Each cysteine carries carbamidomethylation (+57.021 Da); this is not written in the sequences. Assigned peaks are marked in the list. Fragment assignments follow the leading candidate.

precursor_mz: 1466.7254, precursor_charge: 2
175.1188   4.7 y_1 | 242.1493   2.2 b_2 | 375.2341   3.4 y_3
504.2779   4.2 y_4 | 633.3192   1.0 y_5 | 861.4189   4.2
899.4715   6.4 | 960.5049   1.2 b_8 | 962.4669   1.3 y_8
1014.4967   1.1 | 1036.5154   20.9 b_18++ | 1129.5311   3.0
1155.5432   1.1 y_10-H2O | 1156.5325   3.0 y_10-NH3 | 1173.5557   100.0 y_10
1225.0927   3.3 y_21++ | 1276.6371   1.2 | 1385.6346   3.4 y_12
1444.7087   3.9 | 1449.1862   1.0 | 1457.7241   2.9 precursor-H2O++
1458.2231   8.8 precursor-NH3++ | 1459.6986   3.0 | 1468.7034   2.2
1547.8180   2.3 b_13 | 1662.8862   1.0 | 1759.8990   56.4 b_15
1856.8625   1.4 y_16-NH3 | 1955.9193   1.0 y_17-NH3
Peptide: LQLEYVDVVFANRPDPNTPMEETVR (99%)
Mods: none; Molecular formula: C129H202N34O42S; Error: -2.5 ppm; Matched intensity: 89%; Backbone bonds with an ion: 11 of 24; Protein match: Voltage-gated potassium channel subunit beta-2 (KCNAB2, Q13303); Location: 147-171; Observed mass: 2931.436 Da; Order not shown by the fragments: L1-Q2, L3-E4, Y5-V8, V9-R13, P14-D15, P16-N17, P19-M20, T23-V24

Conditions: organism=Homo sapiens. The protein sample was treated with trypsin for digestion. Which fragmentation method? HCD.